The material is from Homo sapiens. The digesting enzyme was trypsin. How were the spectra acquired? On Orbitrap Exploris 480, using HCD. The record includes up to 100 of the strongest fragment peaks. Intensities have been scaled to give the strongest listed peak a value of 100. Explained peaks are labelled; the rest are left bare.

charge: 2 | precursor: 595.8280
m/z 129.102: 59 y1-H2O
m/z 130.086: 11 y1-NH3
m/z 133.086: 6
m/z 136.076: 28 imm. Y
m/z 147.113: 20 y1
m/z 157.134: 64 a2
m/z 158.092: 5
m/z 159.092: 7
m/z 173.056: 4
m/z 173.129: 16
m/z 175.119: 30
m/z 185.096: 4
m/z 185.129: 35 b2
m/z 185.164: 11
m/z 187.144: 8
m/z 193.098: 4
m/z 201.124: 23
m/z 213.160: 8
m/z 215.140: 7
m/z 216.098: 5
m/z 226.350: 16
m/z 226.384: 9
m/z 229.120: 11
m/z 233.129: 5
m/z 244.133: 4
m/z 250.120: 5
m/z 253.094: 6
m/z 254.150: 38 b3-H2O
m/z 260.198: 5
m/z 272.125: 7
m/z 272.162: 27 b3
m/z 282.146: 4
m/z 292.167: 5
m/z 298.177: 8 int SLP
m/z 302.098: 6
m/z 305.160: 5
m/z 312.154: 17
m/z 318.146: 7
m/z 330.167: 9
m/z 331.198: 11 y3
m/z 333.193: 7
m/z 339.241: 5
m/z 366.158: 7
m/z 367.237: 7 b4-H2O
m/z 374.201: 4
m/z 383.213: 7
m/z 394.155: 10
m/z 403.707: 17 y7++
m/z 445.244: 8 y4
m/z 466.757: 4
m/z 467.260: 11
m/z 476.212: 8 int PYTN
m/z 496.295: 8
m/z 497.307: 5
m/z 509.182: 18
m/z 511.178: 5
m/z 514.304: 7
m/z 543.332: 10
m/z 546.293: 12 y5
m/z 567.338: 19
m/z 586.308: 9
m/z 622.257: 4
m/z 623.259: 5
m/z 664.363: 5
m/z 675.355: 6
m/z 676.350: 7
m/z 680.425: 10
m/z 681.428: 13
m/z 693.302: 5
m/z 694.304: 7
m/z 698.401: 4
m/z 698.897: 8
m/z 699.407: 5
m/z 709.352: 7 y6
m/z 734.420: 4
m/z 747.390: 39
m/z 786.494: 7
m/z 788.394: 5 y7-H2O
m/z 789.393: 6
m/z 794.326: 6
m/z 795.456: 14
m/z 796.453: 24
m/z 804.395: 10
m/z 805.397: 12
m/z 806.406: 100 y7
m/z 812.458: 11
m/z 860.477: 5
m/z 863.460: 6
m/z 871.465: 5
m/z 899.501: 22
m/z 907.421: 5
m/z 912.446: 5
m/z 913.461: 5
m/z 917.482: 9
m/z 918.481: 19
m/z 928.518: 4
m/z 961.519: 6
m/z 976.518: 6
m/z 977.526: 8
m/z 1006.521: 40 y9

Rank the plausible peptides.
AISLPYTNPSK
Confidence: firm

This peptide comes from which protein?
Tuberin (TSC2, P49815), residues 870 to 880.

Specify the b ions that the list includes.
b2 and b3.

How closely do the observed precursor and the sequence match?
Expected m/z 595.8244; deviation +6.0 ppm.

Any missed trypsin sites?
Zero.